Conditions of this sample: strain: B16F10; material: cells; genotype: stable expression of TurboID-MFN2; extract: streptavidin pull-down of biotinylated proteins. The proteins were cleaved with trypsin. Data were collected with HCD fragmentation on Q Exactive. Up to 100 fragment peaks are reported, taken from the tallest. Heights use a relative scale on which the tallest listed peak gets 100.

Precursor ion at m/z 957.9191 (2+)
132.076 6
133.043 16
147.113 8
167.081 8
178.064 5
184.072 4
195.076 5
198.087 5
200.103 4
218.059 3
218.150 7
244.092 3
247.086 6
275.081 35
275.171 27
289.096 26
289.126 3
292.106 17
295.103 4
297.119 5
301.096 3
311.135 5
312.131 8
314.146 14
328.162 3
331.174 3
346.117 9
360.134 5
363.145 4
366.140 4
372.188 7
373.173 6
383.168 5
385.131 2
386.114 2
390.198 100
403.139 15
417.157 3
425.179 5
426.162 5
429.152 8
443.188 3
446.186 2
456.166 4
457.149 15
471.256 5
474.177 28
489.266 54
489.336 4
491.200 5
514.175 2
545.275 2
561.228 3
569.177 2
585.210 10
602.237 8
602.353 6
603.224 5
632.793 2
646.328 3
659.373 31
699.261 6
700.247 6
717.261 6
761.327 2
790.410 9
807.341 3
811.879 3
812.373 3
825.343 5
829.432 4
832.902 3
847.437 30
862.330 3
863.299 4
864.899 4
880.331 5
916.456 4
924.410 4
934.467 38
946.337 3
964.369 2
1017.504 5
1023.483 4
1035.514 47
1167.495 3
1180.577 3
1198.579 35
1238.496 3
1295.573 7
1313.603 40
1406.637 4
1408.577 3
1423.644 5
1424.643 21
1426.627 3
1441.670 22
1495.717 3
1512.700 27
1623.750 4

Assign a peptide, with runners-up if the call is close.
* GGC[Carbamidomethyl]QAQDYTSGMGIVN[Deamidated]GAK (confident)

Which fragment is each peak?
m/z 133.043: imm. C(cam)
m/z 147.113: y1
m/z 200.103: internal QA
m/z 218.059: internal GC[Carbamidomethyl]
m/z 218.150: y2
m/z 244.092: internal QD
m/z 247.086: a3
m/z 275.081: b3
m/z 275.171: y3
m/z 289.096: internal C[Carbamidomethyl]Q
m/z 328.162: internal QAQ
m/z 346.117: internal GC[Carbamidomethyl]Q
m/z 360.134: internal C[Carbamidomethyl]QA
m/z 372.188: y4-H2O
m/z 373.173: y4-NH3
m/z 385.131: b4-H2O
m/z 386.114: b4-NH3
m/z 390.198: y4
m/z 403.139: b4
m/z 417.157: internal GC[Carbamidomethyl]QA
m/z 443.188: internal QAQD
m/z 456.166: b5-H2O
m/z 457.149: b5-NH3
m/z 474.177: b5
m/z 489.266: y5
m/z 585.210: b6-NH3
m/z 602.237: b6
m/z 602.353: y6
m/z 659.373: y7
m/z 717.261: b7
m/z 790.410: y8
m/z 811.879: y16-H2O 2+
m/z 812.373: y16-NH3 2+
m/z 847.437: y9
m/z 863.299: b8-NH3
m/z 880.331: b8
m/z 916.456: y10-H2O
m/z 934.467: y10
m/z 1017.504: y11-H2O
m/z 1035.514: y11
m/z 1180.577: y12-H2O
m/z 1198.579: y12
m/z 1313.603: y13
m/z 1423.644: y14-H2O
m/z 1424.643: y14-NH3
m/z 1441.670: y14
m/z 1512.700: y15

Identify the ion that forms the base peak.
m/z 390.198 represents y4, namely the last 4 residues (NGAK), charge 1+.